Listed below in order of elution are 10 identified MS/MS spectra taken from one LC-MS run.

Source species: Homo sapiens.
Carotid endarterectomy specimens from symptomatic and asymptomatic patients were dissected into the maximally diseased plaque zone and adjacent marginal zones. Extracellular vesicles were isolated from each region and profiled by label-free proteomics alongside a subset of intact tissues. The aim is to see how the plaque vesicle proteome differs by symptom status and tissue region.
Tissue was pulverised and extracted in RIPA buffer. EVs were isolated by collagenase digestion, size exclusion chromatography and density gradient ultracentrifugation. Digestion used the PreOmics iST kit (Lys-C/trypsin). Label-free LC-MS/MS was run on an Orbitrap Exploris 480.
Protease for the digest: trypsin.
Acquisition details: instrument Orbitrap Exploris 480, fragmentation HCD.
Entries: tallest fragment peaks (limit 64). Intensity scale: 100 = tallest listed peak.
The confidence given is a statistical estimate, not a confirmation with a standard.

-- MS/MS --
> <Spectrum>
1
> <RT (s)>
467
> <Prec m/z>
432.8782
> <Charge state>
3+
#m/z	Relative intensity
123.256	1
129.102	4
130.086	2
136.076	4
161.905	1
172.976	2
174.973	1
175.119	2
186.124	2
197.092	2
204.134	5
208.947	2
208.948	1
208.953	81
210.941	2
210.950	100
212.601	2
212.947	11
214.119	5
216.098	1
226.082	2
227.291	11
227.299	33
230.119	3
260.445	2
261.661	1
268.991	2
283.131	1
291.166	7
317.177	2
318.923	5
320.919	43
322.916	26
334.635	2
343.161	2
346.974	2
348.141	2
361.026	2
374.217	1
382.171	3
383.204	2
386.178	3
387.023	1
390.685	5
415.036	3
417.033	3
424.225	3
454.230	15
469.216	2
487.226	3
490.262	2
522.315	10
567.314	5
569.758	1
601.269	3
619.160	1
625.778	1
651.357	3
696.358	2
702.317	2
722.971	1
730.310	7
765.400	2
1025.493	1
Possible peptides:
1) RDNTNEIYSGK (90%)
Annotation:
- y1-H2O, 129.102
- y1-NH3, 130.086
- immonium Y, 136.076
- y2-H2O, 186.124
- y2, 204.134
- y3, 291.166
- b3, 386.178
- y4, 454.230
- b4-H2O, 469.216
- b4, 487.226
- y5, 567.314
- b5, 601.269
- y6, 696.358
- a6, 702.317
- b6, 730.310
- y9, 1025.493

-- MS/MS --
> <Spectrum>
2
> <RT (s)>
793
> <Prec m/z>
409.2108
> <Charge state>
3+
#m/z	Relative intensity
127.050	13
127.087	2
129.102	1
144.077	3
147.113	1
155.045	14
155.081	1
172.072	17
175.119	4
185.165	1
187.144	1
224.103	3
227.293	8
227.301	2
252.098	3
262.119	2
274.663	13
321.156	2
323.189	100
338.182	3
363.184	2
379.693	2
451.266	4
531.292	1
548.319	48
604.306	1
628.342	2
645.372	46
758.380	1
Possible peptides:
1) GPVDVPGREDGK (90%)
Annotation:
- a2, 127.087
- y1-H2O, 129.102
- y1, 147.113
- b2, 155.081
- y7²⁺, 379.693
- y5, 604.306
- y7, 758.380

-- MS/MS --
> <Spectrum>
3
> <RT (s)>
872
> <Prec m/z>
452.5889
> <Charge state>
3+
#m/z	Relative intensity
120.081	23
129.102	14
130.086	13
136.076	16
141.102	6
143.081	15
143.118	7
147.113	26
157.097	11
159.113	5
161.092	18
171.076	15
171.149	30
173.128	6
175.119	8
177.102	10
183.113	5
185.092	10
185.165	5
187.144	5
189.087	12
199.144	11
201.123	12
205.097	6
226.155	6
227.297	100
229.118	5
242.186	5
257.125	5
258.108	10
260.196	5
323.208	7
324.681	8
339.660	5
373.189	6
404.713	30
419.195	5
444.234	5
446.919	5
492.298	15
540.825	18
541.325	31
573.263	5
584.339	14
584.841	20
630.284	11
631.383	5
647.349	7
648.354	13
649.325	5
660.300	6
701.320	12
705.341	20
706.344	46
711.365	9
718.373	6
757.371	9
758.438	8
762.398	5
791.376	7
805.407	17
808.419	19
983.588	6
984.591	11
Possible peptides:
1) STSPPKQAEAVLK (99%)
Annotation:
- y1-H2O, 129.102
- y1-NH3, 130.086
- y1, 147.113
- a2, 161.092
- b2-H2O, 171.076
- b2, 189.087
- y2-H2O, 242.186
- b3-H2O, 258.108
- y2, 260.196
- PPK internal, 323.208
- y9²⁺, 492.298
- y10²⁺, 540.825
- y11²⁺, 584.339
- y11²⁺ iso1, 584.841
- y7, 758.438
- y9, 983.588

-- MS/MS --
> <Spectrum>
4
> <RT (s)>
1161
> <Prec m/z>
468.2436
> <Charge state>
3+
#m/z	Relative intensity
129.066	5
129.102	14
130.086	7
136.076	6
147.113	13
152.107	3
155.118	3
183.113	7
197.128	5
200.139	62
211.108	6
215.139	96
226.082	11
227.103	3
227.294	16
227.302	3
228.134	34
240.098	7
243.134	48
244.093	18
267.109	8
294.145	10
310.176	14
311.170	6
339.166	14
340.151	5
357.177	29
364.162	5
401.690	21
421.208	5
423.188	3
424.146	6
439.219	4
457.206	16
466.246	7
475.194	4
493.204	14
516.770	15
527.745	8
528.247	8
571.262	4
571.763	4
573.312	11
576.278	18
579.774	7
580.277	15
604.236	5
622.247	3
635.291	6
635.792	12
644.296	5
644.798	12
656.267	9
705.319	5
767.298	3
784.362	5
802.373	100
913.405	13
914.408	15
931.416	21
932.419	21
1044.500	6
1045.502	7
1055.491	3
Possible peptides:
1) EQLTEEAREGIK (90%)
Annotation:
- y1-H2O, 129.102
- y1-NH3, 130.086
- y1, 147.113
- b2-H2O, 240.098
- y8²⁺, 466.246
- y9²⁺, 516.770
- y10²⁺, 573.312

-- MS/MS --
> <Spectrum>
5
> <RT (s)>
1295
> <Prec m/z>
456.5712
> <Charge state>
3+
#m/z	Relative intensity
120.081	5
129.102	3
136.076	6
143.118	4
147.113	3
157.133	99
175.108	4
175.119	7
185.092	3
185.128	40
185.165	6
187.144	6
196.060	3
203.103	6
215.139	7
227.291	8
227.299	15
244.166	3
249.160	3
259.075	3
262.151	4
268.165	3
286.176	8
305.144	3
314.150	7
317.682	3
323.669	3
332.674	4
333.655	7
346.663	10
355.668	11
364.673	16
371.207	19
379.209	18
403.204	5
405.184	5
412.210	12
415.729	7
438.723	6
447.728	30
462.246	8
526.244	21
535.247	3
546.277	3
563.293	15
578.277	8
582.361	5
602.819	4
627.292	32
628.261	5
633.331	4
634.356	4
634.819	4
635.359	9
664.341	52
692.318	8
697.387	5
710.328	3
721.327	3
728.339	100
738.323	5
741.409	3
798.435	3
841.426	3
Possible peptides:
1) VLM[+15.9949]EFVENSRK (90%)
Annotation:
- immonium F, 120.081
- y1-H2O, 129.102
- y1, 147.113
- a2, 185.165
- y9-CH4SO²⁺, 546.277
- y9²⁺, 578.277
- y10-CH4SO²⁺, 602.819
- y5, 633.331
- y10²⁺, 634.819
Probable second peptide in the scan: ALTTM[+15.9949]GFR [z=2] - y1 175.119, b2 185.128, b3 286.176, y3 379.209, y4 526.244, y5 627.292, y6 728.339, y7 841.426

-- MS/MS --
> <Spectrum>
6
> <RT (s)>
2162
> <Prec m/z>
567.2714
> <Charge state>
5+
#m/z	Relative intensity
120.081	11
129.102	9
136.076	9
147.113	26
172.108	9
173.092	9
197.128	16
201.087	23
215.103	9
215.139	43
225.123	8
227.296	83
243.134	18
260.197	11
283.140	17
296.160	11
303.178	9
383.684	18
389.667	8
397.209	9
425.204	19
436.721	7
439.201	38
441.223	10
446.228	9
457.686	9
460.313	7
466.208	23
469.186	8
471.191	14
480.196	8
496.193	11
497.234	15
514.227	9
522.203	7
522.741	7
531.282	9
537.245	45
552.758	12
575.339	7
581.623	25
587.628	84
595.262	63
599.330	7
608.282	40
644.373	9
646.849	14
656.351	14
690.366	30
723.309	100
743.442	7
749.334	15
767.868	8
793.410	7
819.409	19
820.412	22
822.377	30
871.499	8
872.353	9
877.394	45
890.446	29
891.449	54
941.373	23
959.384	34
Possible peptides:
1) LGDHGYDNSLPSM[+15.9949]HPFLAAHGPAFHK (90%)
Annotation:
- immonium F, 120.081
- y1-H2O, 129.102
- immonium Y, 136.076
- y1, 147.113
- y7²⁺, 397.209
- PSM[+15.9949]H internal, 469.186
- b9-H2O²⁺, 471.191
- b9²⁺, 480.196
- y16³⁺, 587.628
- y5, 599.330
- y12²⁺, 646.849
- y6, 656.351
- y7, 793.410
- b8, 872.353
- b9-H2O, 941.373
- b9, 959.384
Probable second peptide in the scan: ELAEDDSILK [z=2] - b2 243.134, y2 260.197, y4 460.313, y5 575.339, y6 690.366, y7 819.409, y8 890.446

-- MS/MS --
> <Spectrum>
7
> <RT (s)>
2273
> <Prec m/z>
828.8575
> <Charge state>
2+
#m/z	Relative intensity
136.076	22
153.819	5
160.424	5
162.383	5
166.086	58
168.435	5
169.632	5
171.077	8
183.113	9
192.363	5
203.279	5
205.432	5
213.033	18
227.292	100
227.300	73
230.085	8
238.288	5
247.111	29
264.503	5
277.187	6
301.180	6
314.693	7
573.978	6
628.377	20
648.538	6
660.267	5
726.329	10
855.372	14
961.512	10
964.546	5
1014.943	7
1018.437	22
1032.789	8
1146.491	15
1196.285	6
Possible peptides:
1) VM[+15.9949]YTQYEDESFTK (90%)
Annotation:
- immonium Y, 136.076
- b2-CH4SO, 183.113
- b2, 247.111
- y6, 726.329
- y7, 855.372
- y8, 1018.437
- y9, 1146.491

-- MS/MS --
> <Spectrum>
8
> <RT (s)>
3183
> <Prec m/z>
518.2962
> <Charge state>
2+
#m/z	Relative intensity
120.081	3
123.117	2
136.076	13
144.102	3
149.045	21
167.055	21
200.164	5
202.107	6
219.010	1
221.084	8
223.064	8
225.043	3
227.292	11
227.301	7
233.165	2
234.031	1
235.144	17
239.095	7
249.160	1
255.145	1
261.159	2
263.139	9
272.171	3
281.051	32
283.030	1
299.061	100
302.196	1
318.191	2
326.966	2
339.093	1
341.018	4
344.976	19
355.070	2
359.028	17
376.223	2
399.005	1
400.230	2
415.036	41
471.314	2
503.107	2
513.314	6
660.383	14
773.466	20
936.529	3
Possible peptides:
1) LKVDGFLPF (90%)
Annotation:
- immonium F, 120.081
- y2, 263.139
- y3, 376.223
- b6, 660.383
- b7, 773.466

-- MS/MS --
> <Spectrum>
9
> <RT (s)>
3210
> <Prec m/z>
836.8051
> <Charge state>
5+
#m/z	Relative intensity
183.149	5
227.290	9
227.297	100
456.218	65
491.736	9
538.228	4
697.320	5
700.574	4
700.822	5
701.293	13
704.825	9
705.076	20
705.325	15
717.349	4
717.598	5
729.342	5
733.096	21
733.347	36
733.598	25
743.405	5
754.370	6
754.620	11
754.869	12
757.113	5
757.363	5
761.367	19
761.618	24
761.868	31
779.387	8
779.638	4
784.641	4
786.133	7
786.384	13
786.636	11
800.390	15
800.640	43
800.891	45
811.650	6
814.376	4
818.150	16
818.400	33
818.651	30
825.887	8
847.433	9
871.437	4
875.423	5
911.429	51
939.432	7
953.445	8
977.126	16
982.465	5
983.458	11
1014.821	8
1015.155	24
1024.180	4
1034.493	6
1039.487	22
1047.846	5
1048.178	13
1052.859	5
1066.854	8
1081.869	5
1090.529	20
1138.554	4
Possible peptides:
1) LRGEQM[+15.9949]ASYFGHSVAVTDVNGDGRHDLLVGAPLYM[+15.9949]ESR (90%)
Annotation:
- y7²⁺, 456.218
- y8²⁺, 491.736
- y4, 538.228
- b12²⁺, 697.320
- y5, 701.293
- y14-NH3²⁺, 800.390
- y6, 814.376
- b15²⁺, 825.887
- y7-CH4SO, 847.433
- b16²⁺, 875.423
- y7, 911.429
- b26³⁺, 939.432
- b27³⁺, 977.126
- y8, 982.465
- b18²⁺, 983.458
- b28³⁺, 1014.821
- b28³⁺ iso1, 1015.155
- y9, 1039.487
- b29³⁺, 1047.846
- b29³⁺ iso1, 1048.178
- b30³⁺, 1066.854
- b31³⁺, 1090.529
- y10, 1138.554

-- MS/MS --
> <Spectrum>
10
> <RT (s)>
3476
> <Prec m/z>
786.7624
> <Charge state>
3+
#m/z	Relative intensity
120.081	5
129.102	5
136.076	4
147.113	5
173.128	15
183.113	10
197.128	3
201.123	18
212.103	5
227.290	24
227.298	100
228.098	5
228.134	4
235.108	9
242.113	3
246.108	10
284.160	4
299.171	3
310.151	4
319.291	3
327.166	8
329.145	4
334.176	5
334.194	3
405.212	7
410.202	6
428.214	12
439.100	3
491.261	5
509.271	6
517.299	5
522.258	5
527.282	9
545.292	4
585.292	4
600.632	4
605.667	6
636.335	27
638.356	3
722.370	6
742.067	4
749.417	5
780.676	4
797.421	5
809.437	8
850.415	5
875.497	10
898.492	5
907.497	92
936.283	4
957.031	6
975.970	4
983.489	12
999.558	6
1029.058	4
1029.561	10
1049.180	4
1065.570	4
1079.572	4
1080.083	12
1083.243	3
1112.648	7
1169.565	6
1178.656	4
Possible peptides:
1) VTTGSVPVSM[+15.9949]ATVIIHIPQYTK (90%)
Annotation:
- y1-H2O, 129.102
- immonium Y, 136.076
- y1, 147.113
- a2, 173.128
- b2-H2O, 183.113
- VP internal, 197.128
- b2, 201.123
- TGS-H2O internal, 228.098
- TGS internal, 246.108
- b3-H2O, 284.160
- b5-H2O, 428.214
- a6, 517.299
- y4-NH3, 522.258
- b6-H2O, 527.282
- b6, 545.292
- y5, 636.335
- y6, 749.417
- y14²⁺, 809.437
- y16-CH4SO²⁺, 875.497
- y16-H2O²⁺, 898.492
- y16²⁺, 907.497
- y17²⁺, 957.031
- y8, 999.558
- y19²⁺, 1029.058
- y19²⁺ iso1, 1029.561
- y20²⁺, 1079.572
- y9, 1112.648